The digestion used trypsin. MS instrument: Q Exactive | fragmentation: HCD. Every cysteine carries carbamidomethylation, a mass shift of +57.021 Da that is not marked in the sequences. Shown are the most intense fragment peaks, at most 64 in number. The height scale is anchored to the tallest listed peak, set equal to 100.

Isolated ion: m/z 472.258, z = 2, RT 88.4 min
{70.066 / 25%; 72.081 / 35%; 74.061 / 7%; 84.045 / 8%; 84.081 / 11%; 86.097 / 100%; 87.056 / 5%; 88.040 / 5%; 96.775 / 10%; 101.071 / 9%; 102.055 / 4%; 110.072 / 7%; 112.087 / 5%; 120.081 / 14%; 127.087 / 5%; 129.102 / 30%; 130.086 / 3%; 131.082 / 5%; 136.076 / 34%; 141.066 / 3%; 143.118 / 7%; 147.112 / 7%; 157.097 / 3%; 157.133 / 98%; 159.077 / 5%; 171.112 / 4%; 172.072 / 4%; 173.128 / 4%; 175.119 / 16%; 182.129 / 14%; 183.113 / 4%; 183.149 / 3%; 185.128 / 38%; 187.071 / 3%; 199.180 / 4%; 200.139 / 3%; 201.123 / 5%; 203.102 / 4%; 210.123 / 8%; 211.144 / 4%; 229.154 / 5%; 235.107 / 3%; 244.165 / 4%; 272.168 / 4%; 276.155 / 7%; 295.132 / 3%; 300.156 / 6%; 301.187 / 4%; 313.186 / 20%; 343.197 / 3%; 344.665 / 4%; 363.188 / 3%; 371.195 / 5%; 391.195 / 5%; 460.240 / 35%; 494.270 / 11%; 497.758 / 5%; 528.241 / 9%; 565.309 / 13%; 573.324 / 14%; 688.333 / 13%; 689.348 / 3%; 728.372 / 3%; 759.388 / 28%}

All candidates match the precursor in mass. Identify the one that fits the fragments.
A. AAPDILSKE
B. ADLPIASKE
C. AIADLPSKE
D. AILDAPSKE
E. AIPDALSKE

Answer: C
Matching b and y ions: 2 for A, 4 for B, 7 for C, 5 for D and 4 for E.

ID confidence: 0.98
Ion assignments: immonium P at 70.066, immonium E-H2O at 84.045, immonium K-NH3 at 84.081, immonium L/I at 86.097, immonium D at 88.040, immonium E at 102.055, a2 at 157.133, int. AD-CO at 159.077, int. LP-CO at 183.149, b2 at 185.128, int. AD at 187.071, int. LP at 211.144, y2 at 276.155, int. IAD at 300.156, int. PSK at 313.186, a4 at 343.197, y3 at 363.188, b4 at 371.195, y4 at 460.240, y5 at 573.324, y7 at 759.388